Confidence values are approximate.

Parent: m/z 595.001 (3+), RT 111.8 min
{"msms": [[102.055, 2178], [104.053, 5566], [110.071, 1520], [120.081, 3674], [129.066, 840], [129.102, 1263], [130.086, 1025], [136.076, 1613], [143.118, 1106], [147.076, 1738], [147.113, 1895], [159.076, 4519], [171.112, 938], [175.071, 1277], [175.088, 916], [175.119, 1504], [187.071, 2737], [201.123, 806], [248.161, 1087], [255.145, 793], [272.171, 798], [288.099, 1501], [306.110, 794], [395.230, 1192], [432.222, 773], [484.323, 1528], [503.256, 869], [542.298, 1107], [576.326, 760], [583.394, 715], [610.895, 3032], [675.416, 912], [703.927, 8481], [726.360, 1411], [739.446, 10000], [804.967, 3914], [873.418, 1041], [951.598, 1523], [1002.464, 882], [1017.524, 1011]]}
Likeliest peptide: SSMAGELRPASLVVLPR
Est. probability: 99%
Not ruled out: none
Molecular formula: C77H135N23O23S
Theoretical neutral mass: 1781.9822 Da
Protein's organism: Homo sapiens
Cleavage: one end was not made by the enzyme
Peak labels: 739.446 -> y14 2+ | 703.927 -> y13 2+ | 104.053 -> imm(M) | 159.076 -> int AS | 804.967 -> y15 2+ | 610.895 -> y11 2+ | 187.071 -> int GE | 102.055 -> imm(E) | 147.076 -> a2 | 484.323 -> y4 | 951.598 -> y9 | 175.119 -> y1 | 288.099 -> b3-H2O | 175.071 -> b2 | 675.416 -> y12 2+ | 129.066 -> int AG | 201.123 -> int SL | 272.171 -> y2 | 306.110 -> b3 | 255.145 -> y2-NH3 | 583.394 -> y5

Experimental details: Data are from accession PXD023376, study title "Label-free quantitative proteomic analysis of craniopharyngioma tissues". Sample source (organism): Homo sapiens. Sample details: material: tumor tissue; clinical group: adamantinomatous craniopharyngioma. Digestion was done with trypsin. Instrument: Q Exactive Plus (fragmentation by HCD).